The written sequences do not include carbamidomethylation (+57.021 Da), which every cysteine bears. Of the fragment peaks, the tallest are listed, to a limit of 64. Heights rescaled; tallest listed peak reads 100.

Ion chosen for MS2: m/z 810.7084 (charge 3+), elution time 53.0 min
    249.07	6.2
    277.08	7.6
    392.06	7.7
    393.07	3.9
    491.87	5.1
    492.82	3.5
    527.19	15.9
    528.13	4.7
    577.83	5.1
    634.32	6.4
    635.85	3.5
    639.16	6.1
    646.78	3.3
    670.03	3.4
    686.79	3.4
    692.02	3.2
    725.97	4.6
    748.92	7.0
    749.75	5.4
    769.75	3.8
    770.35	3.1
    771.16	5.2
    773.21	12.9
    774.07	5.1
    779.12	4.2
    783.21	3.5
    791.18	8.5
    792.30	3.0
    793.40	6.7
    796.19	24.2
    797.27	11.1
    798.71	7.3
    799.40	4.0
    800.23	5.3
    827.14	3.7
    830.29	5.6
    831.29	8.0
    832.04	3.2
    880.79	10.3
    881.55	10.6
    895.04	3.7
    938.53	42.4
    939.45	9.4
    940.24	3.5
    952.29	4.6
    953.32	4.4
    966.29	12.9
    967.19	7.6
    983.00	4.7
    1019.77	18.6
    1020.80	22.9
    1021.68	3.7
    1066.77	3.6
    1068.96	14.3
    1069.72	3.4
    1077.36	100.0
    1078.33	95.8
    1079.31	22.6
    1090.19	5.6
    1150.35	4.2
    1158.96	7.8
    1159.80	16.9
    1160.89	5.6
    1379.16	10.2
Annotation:
y5	527.19
y7	770.35
y9^2+	491.87
y11^2+	577.83
y12^2+	634.32
y13^2+	692.02
y14^2+	748.92
y15^2+	830.29
y16^2+	880.79
y17^2+	938.53
y18^2+	1019.77
y19^2+	1077.36
y20^2+	1158.96
b2	277.08
b3	392.06
b6	771.16
b15^2+	895.04
b16^2+	952.29
a2	249.07
b13^2+ or y20^3+	773.21
y19-17^2+ or y19-18^2+	1068.96
y5 M+1	528.13
First choice: IYDYDTYNDLGDPDKDPALAR (prob. 0.99)
Chemical formula: C107H156N26O39; Monoisotopic mass: 2429.1023 Da; Intensity explained: 43%; Order taken from the database: G11-D12, P13-D14, P17-R21

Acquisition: Untargeted LC-MS runs of samples labelled Opuntia (prickly pear cactus), in two groups coded E and EndoR that were acquired on different occasions. The digesting enzyme was trypsin. Fragmentation method: CID. Low-resolution MS/MS; allow 0.5 m/z on fragment masses.